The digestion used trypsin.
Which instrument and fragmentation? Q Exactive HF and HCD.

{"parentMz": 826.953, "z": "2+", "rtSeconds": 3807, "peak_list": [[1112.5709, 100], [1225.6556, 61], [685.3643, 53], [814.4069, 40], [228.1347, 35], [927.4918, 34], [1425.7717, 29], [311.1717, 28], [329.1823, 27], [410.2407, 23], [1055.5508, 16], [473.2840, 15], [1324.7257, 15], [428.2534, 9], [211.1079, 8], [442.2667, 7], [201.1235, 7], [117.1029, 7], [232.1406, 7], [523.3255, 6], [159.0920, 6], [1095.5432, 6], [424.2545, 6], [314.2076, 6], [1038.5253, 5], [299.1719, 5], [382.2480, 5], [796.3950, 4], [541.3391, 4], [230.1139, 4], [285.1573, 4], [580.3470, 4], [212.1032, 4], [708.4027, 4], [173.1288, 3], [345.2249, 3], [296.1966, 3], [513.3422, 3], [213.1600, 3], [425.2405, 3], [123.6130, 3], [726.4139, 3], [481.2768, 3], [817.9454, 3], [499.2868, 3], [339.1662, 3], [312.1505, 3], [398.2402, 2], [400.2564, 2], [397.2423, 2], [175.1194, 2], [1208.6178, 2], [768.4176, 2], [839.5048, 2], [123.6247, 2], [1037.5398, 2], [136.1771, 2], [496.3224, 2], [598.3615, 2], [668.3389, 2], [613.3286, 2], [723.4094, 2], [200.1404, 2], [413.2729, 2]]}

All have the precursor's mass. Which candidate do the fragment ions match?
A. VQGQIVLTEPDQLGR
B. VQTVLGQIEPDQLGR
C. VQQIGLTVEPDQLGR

The peptide is VQTVLGQIEPDQLGR (B).

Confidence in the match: high
Peak identities: int. TV-CO (173.1288) | y1 (175.1194) | a2 (200.1404) | int. TV (201.1235) | b2-NH3 (211.1079) | int. QT-H2O (212.1032) | int. VL (213.1600) | b2 (228.1347) | int. QT (230.1139) | y2 (232.1406) | int. TVL-H2O (296.1966) | int. LGQ (299.1719) | b3-H2O (311.1717) | int. TVL (314.2076) | b3 (329.1823) | y3 (345.2249) | int. VLGQ (398.2402) | a4 (400.2564) | b4-H2O (410.2407) | b4 (428.2534) | int. QTVL (442.2667) | y4 (473.2840) | a5 (513.3422) | b5-H2O (523.3255) | b5 (541.3391) | b6-H2O (580.3470) | b6 (598.3615) | y11(2+) (613.3286) | y6-NH3 (668.3389) | y6 (685.3643) | b7-H2O (708.4027) | b7 (726.4139) | y14-H2O(2+) (768.4176) | y7-H2O (796.3950) | y7 (814.4069) | prec-H2O(2+) (817.9454) | b8 (839.5048) | y8 (927.4918) | y9-H2O (1037.5398) | y9-NH3 (1038.5253) | y9 (1055.5508) | y10-NH3 (1095.5432) | y10 (1112.5709) | y11 (1225.6556) | y12 (1324.7257) | y13 (1425.7717)